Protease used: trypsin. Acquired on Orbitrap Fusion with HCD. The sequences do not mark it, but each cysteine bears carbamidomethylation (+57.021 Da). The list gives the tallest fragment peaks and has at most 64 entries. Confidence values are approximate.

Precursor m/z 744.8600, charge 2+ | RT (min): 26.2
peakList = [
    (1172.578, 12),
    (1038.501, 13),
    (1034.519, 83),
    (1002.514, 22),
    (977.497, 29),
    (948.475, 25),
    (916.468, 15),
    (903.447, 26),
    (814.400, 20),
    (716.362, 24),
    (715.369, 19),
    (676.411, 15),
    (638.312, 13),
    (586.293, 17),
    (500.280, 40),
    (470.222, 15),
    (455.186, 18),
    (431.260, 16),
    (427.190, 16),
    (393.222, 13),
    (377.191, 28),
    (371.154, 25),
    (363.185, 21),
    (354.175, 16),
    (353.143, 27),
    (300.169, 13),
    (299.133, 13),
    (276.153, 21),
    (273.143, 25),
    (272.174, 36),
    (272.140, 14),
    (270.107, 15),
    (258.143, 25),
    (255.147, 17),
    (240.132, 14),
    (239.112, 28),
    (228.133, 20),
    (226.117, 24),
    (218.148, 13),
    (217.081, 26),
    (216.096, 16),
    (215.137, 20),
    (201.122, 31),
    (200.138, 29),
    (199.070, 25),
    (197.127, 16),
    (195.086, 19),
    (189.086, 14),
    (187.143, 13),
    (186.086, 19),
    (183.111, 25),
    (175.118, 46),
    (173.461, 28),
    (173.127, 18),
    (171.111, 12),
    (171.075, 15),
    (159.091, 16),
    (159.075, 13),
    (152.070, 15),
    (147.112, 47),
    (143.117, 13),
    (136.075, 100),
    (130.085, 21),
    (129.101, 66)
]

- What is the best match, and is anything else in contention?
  {"SETHGGEDVAIFAR": 0.99}

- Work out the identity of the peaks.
  y1+ (175.118) | a2+ (189.086) | b2-H2O+ (199.070) | b2+ (217.081) | y3+ (393.222) | a4+ (427.190) | int VAIF (431.260) | b4+ (455.186) | y11++ (586.293) | y6+ (676.411) | y8-NH3+ (903.447) | y9+ (977.497) | y10+ (1034.519)

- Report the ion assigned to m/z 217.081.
  Peak m/z 217.081 -> b2+: the first 2 residues (SE), charge 1+.